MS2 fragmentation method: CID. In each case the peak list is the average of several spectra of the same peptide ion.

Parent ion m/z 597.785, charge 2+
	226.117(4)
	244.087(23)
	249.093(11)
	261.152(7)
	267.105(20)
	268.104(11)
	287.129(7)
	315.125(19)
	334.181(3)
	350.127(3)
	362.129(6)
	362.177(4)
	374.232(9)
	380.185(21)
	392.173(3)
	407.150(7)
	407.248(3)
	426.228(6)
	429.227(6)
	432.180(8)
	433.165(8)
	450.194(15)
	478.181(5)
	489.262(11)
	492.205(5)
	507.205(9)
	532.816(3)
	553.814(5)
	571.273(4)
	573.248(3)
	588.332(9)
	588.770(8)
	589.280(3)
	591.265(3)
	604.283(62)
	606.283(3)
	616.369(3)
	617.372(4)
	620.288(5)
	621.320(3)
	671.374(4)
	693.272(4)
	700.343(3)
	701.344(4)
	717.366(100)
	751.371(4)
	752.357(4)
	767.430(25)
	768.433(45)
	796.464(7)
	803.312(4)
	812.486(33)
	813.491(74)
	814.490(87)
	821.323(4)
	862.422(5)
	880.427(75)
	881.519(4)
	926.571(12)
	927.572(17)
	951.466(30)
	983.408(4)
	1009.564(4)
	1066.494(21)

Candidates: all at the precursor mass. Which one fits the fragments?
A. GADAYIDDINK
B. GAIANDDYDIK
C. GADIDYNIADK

A; GADAYIDDINK. Ion matches (b and y): 13 for A, 1 for B and 5 for C.

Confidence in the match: secure
Explained peaks: b3 = 244.087; y2 = 261.152; a4 = 287.129; b4 = 315.125; internal DAY = 350.127; y3 = 374.232; internal YID = 392.173; a5 = 450.194; b5 = 478.181; y4 = 489.262; internal YIDD = 507.205; b6-H2O = 573.248; precursor-H2O(2+) = 588.770; precursor-H2O(2+) 13C = 589.280; b6 = 591.265; y5 = 604.283; y6-NH3 = 700.343; y6 = 717.366; b8-H2O = 803.312; b8 = 821.323; y7-H2O = 862.422; y7 = 880.427; y8 = 951.466; y9 = 1066.494